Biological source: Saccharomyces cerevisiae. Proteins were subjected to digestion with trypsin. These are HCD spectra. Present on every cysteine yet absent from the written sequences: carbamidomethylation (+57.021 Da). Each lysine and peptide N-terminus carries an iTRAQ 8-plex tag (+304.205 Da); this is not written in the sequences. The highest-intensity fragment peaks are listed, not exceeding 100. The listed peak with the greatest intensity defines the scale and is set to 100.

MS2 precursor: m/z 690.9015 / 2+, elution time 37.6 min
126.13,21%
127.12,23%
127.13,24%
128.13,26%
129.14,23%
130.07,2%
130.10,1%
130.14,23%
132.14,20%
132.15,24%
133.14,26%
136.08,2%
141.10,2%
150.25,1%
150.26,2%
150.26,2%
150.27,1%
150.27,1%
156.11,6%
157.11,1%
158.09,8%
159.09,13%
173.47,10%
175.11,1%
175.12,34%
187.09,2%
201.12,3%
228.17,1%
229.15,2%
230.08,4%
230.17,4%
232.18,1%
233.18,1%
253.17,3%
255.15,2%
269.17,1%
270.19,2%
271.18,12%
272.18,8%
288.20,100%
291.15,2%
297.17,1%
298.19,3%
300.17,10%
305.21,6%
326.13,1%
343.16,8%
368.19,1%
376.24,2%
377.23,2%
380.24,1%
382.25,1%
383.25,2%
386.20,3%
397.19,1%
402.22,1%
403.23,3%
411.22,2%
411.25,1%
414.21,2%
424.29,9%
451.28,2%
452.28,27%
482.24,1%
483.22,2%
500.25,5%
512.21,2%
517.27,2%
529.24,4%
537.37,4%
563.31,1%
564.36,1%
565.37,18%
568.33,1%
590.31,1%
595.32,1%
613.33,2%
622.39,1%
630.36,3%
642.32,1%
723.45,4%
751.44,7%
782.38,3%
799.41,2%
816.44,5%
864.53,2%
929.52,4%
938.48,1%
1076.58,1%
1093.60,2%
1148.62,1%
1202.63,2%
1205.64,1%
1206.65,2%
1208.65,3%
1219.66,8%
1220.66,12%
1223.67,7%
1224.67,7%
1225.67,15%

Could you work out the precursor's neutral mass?
The neutral mass is 1379.788 Da, from (m/z − 1.00728) × 2.

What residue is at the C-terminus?
Arginine, R.

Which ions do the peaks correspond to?
175.12 = y1 +R, 288.20 = y2 +L, 403.23 = y3 +D, 517.27 = y4 +N, 630.36 = y5 +L, 816.44 = y6 +W, 929.52 = y7 +I, 452.28 = b1 +F, 565.37 = b2 +I, 751.44 = b3 +W, 864.53 = b4 +L, 1093.60 = b6 +ND, 157.11 = y1-H2O, 158.09 = y1-NH3, 270.19 = y2-H2O, 271.18 = y2-NH3, 386.20 = y3-NH3, 500.25 = y4-NH3, 613.33 = y5-NH3, 799.41 = y6-NH3, 424.29 = a1, 537.37 = a2, 723.45 = a3, 230.08 = ND internal, 272.18 = IW-CO internal, 300.17 = IW internal, 343.16 = LND internal, 414.21 = WLN internal, 529.24 = WLND internal, 159.09 = imm. W, 305.21 = cleaved tag

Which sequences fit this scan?
FIWLNDLR [0.99]

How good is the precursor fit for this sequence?
Against the calculated m/z of 690.9007, the error is +1.2 ppm.

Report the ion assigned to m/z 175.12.
Identity of m/z 175.12: y1 - the last residue (R), charge 1+.

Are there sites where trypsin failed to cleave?
No.

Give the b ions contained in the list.
b1, b2, b3, b4 and b6.